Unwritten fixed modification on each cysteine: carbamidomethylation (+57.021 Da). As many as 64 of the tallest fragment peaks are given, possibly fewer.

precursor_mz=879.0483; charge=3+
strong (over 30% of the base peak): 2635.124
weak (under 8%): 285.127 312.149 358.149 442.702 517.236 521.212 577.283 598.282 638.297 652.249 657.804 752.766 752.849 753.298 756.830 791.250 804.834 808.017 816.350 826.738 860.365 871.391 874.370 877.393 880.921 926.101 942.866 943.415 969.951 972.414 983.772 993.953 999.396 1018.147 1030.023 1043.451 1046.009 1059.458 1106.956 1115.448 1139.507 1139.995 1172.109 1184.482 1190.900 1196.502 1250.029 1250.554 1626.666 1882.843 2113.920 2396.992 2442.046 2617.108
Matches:
* HGYYMTPCILTNCRDDMTCVK [90%]
Modified residues: only the fixed ones; Molecular formula: C109H171N31O35S5; Calculated monoisotopic mass: 2634.1157 Da; Error: +2.8 ppm; Backbone bonds with an ion: 8 of 20; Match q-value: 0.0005; Protein match: 4-trimethylaminobutyraldehyde dehydrogenase (Aldh9a1, Q9JLJ2); Protein's organism: Mus musculus; Order taken from the database: H1-Y3, P7-I9, L10-N12, C13-D16, M17-T18, C19-K21
Peak labels:
b3 358.149
b4 521.212
y5 638.297
b5 652.249
b6 753.298
y12^2 756.830
b18^2 1115.448
y9 1184.482
parent 2635.124

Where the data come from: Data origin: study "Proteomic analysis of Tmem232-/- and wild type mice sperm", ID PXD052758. Source organism: Mus musculus. Experimental condition: material: sperm from caudal epididymis; time: 8 weeks old; multiplexed genotypes: Tmem232 knockout and wild type. Enzyme used for proteolysis: trypsin. Data were collected on timsTOF Pro. Charge deconvolution was applied to those fragments whose charge was readable.